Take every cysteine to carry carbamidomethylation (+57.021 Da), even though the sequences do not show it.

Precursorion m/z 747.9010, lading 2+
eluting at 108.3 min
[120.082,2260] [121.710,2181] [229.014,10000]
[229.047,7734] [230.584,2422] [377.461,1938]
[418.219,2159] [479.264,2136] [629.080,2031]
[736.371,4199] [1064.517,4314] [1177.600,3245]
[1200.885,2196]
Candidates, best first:
1. HDIIAWVNDIVSL	high, 90%
Modified residues: none; Chemical formula: C69H107N17O20; Monoisotopic mass: 1493.7878 Da; Mass error: -0.3 ppm; Protein: Microtubule-associated protein RP/EB family member 2 (MAPRE2, Q15555); Position in protein: 61-73
Peak identities:
- b7^2, 418.219
- b4, 479.264
- b6, 736.371
- b9, 1064.517
- b10, 1177.600

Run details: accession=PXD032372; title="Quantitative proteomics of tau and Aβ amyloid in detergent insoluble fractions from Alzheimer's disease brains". The material is from Homo sapiens. The proteins underwent trypsin digestion. The instrument in this experiment was Orbitrap Eclipse; ions were fragmented by HCD.